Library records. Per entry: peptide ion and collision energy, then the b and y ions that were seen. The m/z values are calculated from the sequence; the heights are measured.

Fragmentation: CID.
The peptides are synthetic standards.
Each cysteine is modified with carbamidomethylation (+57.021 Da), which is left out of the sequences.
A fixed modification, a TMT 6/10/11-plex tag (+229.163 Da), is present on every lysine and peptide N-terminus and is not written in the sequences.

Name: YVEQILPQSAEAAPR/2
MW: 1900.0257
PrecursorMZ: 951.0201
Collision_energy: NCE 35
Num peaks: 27
272.17 1 y2
343.21 1 y3
393.23 17 b1
414.25 11 y4
415.21 2 y8^2
492.30 14 b2
543.29 2 y5
614.33 2 y6
621.34 24 b3
701.36 6 y7
749.40 52 b4
829.42 2 y8
862.49 59 b5
926.47 100 y9
975.57 61 b6
1039.55 47 y10
1152.64 20 y11
1200.68 3 b8
1280.70 18 y12
1287.71 1 b9
1358.75 1 b10
1409.74 19 y13
1487.79 6 b11
1508.81 15 y14
1558.83 3 b12
1629.87 5 b13
1726.92 1 b14

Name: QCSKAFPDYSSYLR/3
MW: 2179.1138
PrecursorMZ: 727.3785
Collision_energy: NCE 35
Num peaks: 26
288.20 1 y2
358.23 3 b1
481.78 6 b4^2
517.30 21 b5^2
518.26 4 b2
538.30 1 y4
574.27 1 y9^2
590.83 60 b6^2
605.29 1 b3
625.33 1 y5
639.36 2 b7^2
696.87 100 b8^2
778.40 3 b9^2
788.39 45 y6
821.92 5 b10^2
831.94 5 y12^2
865.43 9 b11^2
903.42 3 y7
911.95 12 y13^2
946.97 13 b12^2
1000.47 22 y8
1003.51 17 b13^2
1033.59 1 b5
1147.54 4 y9
1180.65 2 b6
1218.58 2 y10

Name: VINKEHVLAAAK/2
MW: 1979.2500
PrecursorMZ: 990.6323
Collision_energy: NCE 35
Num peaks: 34
329.24 9 b1
376.28 68 y1
401.27 9 y6^2
442.32 27 b2
447.31 36 y2
469.80 18 y7^2
518.35 41 y3
534.32 9 y8^2
556.37 9 b3
589.39 45 y4
590.37 41 b6^2
639.90 18 b7^2
696.44 45 b8^2
702.47 100 y5
712.95 23 y9^2
731.96 77 b9^2
767.48 91 b10^2
769.97 36 y10^2
801.54 45 y6
803.00 36 b11^2
826.52 45 y11^2
913.62 45 b4
938.60 82 y7
1042.67 68 b5
1067.64 23 y8
1179.72 36 b6
1278.79 68 b7
1391.88 45 b8
1424.90 5 y9
1462.91 41 b9
1533.95 27 b10
1538.94 32 y10
1604.99 73 b11
1652.03 18 y11

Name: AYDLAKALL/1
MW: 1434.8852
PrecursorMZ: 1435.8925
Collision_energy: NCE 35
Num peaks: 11
579.30 16 b3
673.48 8 y4
692.38 6 b4
744.52 6 y5
763.42 11 b5
857.60 27 y6
972.63 4 y7
1120.68 84 b6
1135.69 9 y8
1191.71 93 b7
1304.80 100 b8

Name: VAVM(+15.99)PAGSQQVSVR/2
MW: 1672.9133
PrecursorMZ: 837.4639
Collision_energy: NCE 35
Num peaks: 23
329.24 28 b1
361.22 5 y3
400.28 36 b2
460.29 3 y4
499.34 53 b3
514.78 1 y10^2
588.35 4 y5
646.38 44 b4
716.40 4 y6
814.47 7 b6
860.46 11 y8
871.49 2 b7
931.50 3 y9
958.52 3 b8
1028.55 100 y10
1086.58 2 b9
1175.58 32 y11
1214.64 2 b10
1274.65 13 y12
1313.71 7 b11
1345.69 28 y13
1400.74 2 b12
1499.81 5 b13

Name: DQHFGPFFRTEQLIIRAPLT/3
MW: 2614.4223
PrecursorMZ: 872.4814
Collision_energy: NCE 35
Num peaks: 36
330.20 2 y3
345.20 43 b1
401.24 2 y4
456.23 10 b6^2
473.26 16 b2
512.83 2 y9^2
529.77 2 b7^2
557.34 6 y5
603.30 4 b8^2
610.31 24 b3
627.87 4 y11^2
670.42 18 y6
681.35 18 b9^2
705.92 6 y12^2
731.88 6 b10^2
757.38 57 b4
779.46 14 y13^2
783.51 16 y7
796.40 69 b11^2
814.40 37 b5
852.99 18 y14^2
860.43 16 b12^2
896.59 10 y8
901.52 12 y15^2
911.46 2 b6
916.97 45 b13^2
930.03 53 y16^2
973.51 45 b14^2
1003.56 47 y17^2
1024.65 27 y9
1030.05 27 b15^2
1072.09 43 y18^2
1136.12 100 y19^2
1153.69 14 y10
1205.59 2 b8
1254.74 16 y11

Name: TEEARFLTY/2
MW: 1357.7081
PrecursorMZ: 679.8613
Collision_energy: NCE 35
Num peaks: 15
283.13 4 y2
331.22 4 b1
408.72 16 b5^2
460.26 19 b2
482.26 7 b6^2
538.80 13 b7^2
543.28 1 y4
589.30 100 b3
660.34 6 b4
699.38 2 y5
770.42 39 y6
816.44 2 b5
899.46 12 y7
1028.50 7 y8
1076.59 2 b7

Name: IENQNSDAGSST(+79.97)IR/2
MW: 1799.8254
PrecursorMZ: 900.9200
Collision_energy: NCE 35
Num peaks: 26
288.20 20 y2
343.25 4 b1
469.22 1 y3
472.30 11 b2
544.22 1 y10^2
556.25 1 y4
586.34 6 b3
643.28 8 y5
700.30 5 y6
714.40 7 b4
729.80 1 y13^2
771.34 42 y7
828.44 23 b5
886.37 4 y8
915.47 5 b6
973.40 3 y9
1030.50 100 b7
1087.44 3 y10
1101.54 11 b8
1158.56 6 b9
1245.59 6 b10
1329.54 5 y12
1332.62 4 b11
1458.59 3 y13
1513.64 1 b12
1626.72 4 b13

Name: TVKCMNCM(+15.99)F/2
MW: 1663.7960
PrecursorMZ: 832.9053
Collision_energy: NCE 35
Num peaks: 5
596.83 67 b6^2
676.85 100 b7^2
718.24 100 y5
750.37 100 b8^2
787.54 67 b3

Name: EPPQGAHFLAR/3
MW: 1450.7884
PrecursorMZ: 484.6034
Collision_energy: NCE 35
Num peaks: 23
175.12 10 y1
246.16 6 y2
253.66 3 y4^2
322.19 80 y5^2
357.71 15 y6^2
359.21 74 b1
386.22 26 y7^2
450.25 2 y8^2
456.27 59 b2
473.75 39 b7^2
498.77 5 y9^2
506.31 100 y4
547.30 96 y10^2
553.32 2 b3
603.83 20 b9^2
639.35 19 b10^2
643.37 64 y5
681.38 16 b4
714.40 8 y6
738.40 17 b5
771.43 47 y7
809.44 48 b6
899.48 4 y8

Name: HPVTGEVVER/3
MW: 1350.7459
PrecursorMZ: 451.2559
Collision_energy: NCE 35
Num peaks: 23
175.12 10 y1
232.64 6 b2^2
251.65 2 y4^2
282.18 50 b3^2
304.16 6 y2
332.70 23 b4^2
361.21 8 b5^2
367.23 100 b1
395.21 23 y7^2
403.23 29 y3
425.73 44 b6^2
464.28 4 b2
475.27 29 b7^2
493.27 50 y9^2
502.30 27 y4
524.80 8 b8^2
563.35 25 b3
589.32 13 b9^2
631.34 12 y5
664.40 4 b4
688.36 37 y6
789.41 90 y7
850.46 2 b6